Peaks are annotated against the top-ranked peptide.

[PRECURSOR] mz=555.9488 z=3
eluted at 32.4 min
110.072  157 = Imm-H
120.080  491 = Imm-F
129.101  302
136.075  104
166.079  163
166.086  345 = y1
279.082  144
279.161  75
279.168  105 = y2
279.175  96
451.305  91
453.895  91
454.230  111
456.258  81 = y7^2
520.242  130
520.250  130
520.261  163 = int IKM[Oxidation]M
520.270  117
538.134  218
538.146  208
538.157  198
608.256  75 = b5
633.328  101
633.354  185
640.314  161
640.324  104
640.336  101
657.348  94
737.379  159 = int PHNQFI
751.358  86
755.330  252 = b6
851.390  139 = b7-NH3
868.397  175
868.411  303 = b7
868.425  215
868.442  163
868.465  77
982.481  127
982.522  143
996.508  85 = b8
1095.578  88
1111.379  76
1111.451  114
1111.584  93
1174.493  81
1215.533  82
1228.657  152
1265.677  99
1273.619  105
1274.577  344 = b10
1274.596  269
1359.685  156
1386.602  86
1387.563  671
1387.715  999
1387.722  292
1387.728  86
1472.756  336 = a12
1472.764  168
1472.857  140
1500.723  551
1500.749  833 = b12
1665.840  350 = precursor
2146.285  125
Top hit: MPHNQFIKM[Oxidation]MIIF
Estimated probability: 0.60
Also possible: MPHNQFIKMM[Oxidation]IIF, probability 0.40
Localization is not certain.
From protein: Lysosomal-associated transmembrane protein 5 (LAPTM5, Q13571)
Residues: 179-191
Observed mass: 1664.825 Da

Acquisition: Source organism: Homo sapiens. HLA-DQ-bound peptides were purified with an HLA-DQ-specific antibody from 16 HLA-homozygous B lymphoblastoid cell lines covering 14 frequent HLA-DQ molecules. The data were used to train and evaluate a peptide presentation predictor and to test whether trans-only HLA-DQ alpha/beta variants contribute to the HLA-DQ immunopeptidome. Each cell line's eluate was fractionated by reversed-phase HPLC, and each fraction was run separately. The sample: run type: fraction series; strain: IHW09013; material: HLA-homozygous B lymphoblastoid cells; medium: RPMI with 15% fetal bovine serum and sodium pyruvate; extract: HLA-DQ-bound peptides (SPVL3 antibody affinity eluate); fraction: RP-HPLC fraction 27. Was there a digestion step? No, the peptides were measured without protease treatment. Instrument used: TripleTOF 5600.